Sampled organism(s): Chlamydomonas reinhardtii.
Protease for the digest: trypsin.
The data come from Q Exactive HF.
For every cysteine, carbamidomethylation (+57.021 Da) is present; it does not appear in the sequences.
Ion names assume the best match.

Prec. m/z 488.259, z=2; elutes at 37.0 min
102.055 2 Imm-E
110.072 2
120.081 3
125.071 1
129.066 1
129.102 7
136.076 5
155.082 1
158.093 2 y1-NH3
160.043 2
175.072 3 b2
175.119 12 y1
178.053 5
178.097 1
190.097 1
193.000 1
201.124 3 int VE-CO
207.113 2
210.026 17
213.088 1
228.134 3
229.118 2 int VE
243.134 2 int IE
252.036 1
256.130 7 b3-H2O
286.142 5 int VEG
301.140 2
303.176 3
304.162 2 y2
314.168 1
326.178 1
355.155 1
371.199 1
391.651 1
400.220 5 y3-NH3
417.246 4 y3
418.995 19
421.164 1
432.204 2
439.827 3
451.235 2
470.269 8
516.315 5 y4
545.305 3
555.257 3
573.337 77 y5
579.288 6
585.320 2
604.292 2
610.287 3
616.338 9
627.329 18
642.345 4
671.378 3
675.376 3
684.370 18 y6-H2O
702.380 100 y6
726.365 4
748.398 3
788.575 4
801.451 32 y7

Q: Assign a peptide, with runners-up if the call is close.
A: SSVEGVIER, very strong, 99%

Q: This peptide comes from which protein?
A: Proline dehydrogenase (CHLRE_01g036850v5, A0A2K3E796), residues 495 to 503.

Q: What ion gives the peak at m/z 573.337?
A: m/z 573.337 = y5; the last 5 residues (GVIER), charge 1+.

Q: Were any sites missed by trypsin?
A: No.

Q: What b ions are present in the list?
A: b2.